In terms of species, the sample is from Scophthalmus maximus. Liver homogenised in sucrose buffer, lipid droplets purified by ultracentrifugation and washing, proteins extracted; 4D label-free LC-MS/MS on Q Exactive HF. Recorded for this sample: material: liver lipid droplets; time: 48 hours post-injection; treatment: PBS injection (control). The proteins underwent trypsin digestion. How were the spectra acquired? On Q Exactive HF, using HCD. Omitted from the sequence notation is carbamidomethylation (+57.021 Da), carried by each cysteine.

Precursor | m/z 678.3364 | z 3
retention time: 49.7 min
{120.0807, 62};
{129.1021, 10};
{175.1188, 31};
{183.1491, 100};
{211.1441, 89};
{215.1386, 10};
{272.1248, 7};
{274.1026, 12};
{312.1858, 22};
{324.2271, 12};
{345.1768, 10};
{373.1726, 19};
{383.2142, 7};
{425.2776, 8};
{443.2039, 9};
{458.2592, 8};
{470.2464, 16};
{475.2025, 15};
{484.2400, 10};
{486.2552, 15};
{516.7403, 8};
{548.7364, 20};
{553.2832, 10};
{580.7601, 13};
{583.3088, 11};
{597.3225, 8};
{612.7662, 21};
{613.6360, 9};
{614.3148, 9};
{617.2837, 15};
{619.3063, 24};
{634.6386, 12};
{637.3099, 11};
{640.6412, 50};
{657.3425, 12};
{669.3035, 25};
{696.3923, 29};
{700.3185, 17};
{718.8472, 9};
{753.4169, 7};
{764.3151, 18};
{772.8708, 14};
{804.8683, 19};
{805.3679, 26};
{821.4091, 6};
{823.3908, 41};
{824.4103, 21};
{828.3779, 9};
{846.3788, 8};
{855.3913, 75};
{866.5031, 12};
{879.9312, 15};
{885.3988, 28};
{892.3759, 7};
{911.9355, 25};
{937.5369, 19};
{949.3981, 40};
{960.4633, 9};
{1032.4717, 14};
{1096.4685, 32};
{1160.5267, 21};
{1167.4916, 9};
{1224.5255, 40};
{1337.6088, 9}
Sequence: LPITGDVIGAFGQM(+15.99)M(+15.99)SAHR (0.99)
Mods: oxidation on M14 and oxidation on M15 | Molecular formula: C87H141N25O27S2 | Calculated mass: 2031.9870 Da | Share of listed intensity explained: 86% | Observed mass: 2031.987 Da | Residues the ladder does not order: G5-D6, A17-H18
Annotated peaks: immonium F = 120.08 | y1 = 175.12 | a2 = 183.15 | b2 = 211.14 | internal-IT = 215.14 | internal-GDV = 272.12 | internal-TGD = 274.10 | b3 = 324.23 | internal-TGDV = 373.17 | y3 = 383.21 | b4 = 425.28 | y8-CH4SO^2 = 443.20 | y4 = 470.25 | y8^2 = 475.20 | internal-PITGD = 484.24 | y9-CH4SO^2 = 516.74 | y9^2 = 548.74 | y5-CH4SO = 553.28 | internal-PITGDV = 583.31 | b6 = 597.32 | y11^2 = 612.77 | y5 = 617.28 | y12-CH4SO^2 = 637.31 | y18^3 = 640.64 | y12^2 = 669.30 | b7 = 696.39 | y6-CH4SO = 700.32 | y13^2 = 718.85 | y6 = 764.32 | y15-CH4SO^2 = 772.87 | y15^2 = 804.87 | y15^2+i = 805.37 | y16-CH4SO^2 = 823.39 | y7-CH4SO = 828.38 | y16-H2O^2 = 846.38 | y16^2 = 855.39 | b9 = 866.50 | y17-CH4SO^2 = 879.93 | y8-CH4SO = 885.40 | y7 = 892.38 | y17^2 = 911.94 | b10 = 937.54 | y8 = 949.40 | y18^2 = 960.46 | y9-CH4SO = 1032.47 | y9 = 1096.47 | y11-CH4SO = 1160.53 | y10 = 1167.49 | y11 = 1224.53 | y12 = 1337.61